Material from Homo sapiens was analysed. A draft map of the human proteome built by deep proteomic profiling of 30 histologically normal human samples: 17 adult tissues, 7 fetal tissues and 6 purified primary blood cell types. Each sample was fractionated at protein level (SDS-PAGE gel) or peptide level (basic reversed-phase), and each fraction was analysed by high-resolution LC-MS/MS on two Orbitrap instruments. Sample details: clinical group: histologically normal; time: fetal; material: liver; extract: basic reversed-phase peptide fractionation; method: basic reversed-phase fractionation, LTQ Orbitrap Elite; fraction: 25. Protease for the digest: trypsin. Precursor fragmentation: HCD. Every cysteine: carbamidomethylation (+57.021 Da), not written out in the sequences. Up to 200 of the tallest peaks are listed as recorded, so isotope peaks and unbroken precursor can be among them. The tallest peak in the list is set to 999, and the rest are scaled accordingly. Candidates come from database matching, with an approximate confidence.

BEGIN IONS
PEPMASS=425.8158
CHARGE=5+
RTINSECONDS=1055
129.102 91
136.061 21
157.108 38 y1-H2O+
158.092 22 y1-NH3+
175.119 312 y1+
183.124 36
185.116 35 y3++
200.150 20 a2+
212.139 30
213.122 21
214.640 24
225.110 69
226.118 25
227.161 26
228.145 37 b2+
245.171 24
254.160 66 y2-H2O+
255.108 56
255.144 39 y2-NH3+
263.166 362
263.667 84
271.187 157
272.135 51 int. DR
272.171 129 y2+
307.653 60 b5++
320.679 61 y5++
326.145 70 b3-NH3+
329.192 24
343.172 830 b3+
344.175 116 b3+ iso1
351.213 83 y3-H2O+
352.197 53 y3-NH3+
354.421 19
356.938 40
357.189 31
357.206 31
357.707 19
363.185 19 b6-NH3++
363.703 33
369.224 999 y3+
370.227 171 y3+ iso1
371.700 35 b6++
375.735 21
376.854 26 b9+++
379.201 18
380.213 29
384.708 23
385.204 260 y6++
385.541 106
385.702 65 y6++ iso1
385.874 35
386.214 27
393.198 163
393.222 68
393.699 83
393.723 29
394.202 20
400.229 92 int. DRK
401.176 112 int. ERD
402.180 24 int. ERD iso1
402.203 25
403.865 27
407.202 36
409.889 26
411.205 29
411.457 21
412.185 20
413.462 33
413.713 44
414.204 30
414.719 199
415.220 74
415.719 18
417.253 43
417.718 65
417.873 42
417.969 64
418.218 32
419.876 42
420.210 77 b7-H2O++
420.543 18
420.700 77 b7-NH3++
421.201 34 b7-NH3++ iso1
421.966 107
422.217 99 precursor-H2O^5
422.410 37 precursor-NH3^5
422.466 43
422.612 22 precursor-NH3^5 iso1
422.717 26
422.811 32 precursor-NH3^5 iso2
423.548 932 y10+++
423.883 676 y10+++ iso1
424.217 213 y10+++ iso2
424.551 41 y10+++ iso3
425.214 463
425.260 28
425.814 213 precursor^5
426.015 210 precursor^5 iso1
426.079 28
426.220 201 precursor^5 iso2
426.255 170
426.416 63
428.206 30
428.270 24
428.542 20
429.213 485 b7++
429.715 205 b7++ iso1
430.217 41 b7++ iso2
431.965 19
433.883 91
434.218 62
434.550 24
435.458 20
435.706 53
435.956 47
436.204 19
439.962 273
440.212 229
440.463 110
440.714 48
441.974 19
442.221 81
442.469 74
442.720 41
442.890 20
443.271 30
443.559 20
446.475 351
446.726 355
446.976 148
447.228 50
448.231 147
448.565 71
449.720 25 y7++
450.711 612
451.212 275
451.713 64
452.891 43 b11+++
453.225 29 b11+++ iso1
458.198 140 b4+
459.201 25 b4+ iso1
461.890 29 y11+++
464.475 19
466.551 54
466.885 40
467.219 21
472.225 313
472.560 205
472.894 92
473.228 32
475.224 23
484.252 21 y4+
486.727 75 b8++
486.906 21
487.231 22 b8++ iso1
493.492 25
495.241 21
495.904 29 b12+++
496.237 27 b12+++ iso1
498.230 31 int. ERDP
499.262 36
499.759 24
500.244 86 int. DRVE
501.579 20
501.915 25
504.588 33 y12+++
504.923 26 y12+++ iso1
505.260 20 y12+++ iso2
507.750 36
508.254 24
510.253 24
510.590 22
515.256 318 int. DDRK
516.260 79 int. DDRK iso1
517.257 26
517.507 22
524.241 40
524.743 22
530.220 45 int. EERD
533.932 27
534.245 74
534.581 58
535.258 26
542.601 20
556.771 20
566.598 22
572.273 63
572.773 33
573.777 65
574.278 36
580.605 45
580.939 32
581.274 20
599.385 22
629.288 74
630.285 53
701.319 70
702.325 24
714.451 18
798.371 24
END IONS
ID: RADDRKDDRVEERDPPR (99%)
Mods: none; Monoisotopic mass: 2124.0420 Da; Intensity explained: 48%; Bond coverage: 15 of 16; Protein: Eukaryotic translation initiation factor 3 subunit A (EIF3A, Q14152); Order taken from the database: R1-A2